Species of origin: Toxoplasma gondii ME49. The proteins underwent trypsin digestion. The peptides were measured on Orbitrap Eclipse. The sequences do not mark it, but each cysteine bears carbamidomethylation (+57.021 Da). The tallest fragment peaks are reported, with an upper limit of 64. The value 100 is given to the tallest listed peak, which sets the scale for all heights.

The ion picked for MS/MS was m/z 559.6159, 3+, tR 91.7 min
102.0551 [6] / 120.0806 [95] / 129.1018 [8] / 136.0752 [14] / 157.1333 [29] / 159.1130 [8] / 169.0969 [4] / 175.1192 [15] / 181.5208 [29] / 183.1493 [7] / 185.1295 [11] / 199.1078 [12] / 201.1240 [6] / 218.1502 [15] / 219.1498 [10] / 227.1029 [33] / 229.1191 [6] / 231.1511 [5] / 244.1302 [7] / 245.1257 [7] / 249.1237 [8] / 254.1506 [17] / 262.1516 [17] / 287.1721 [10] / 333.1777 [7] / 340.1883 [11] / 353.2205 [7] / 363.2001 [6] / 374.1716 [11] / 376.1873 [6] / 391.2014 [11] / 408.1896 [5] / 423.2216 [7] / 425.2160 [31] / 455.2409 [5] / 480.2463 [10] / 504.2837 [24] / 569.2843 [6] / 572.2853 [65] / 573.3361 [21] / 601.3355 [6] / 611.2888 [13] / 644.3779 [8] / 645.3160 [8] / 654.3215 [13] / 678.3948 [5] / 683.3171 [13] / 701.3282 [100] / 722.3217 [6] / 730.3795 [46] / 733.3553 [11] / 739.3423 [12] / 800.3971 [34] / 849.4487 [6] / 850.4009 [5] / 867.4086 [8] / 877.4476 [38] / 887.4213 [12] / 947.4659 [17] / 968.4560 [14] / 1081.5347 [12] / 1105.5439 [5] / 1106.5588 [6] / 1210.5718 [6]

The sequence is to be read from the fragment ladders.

At charge 3+, a precursor m/z of 559.6159 gives a neutral mass of 1675.826 Da.

y ions in order from the C-terminus, measured from water plus a proton (19.018):
y1 175.1192: +156.1014 = R
y2 262.1516: +87.0324 = S
y3 425.2160: +163.0644 = Y
y4 572.2853: +147.0693 = F
y5 701.3282: +129.0429 = E
y6 800.3971: +99.0689 = V
y7 947.4659: +147.0688 = F
How far from the last y ion to MH+? 729.37 = a gap of unknown composition

Stepping through the b ions from the N-terminus, beginning from a proton (1.007):
b2 244.1302: +243.1229 = a gap that fits D + K, or R + S (order open)
b4 504.2837: +260.1535 = a gap that fits F + L/I (order open)
b5 601.3355: +97.0518 = P
b6 730.3795: +129.0440 = E
b7 877.4476: +147.0681 = F

Partial sequence: <gap 243.1229><gap 260.1535>PEFVEFYSR.

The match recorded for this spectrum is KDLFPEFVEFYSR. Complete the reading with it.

- KD: calculated 243.122, observed 243.1229
- LF: calculated 260.152, observed 260.1535
The peptide's calculated mass is 1675.825 Da.

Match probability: 0.99
Marked peaks: 102.0551 -> imm E | 120.0806 -> imm F | 136.0752 -> imm Y | 175.1192 -> y(1) | 201.1240 -> int. DL-CO | 227.1029 -> b(2)-NH3 | 229.1191 -> int. DL | 244.1302 -> b(2) | 245.1257 -> y(2)-NH3 | 262.1516 -> y(2) | 340.1883 -> b(3)-NH3 | 374.1716 -> int. FPE | 376.1873 -> int. DLF | 408.1896 -> y(3)-NH3 | 425.2160 -> y(3) | 480.2463 -> b(8)-NH3(2+) | 504.2837 -> b(4) | 572.2853 -> y(4) | 601.3355 -> b(5) | 683.3171 -> y(5)-H2O | 701.3282 -> y(5) | 730.3795 -> b(6) | 800.3971 -> y(6) | 849.4487 -> a(7) | 877.4476 -> b(7) | 947.4659 -> y(7)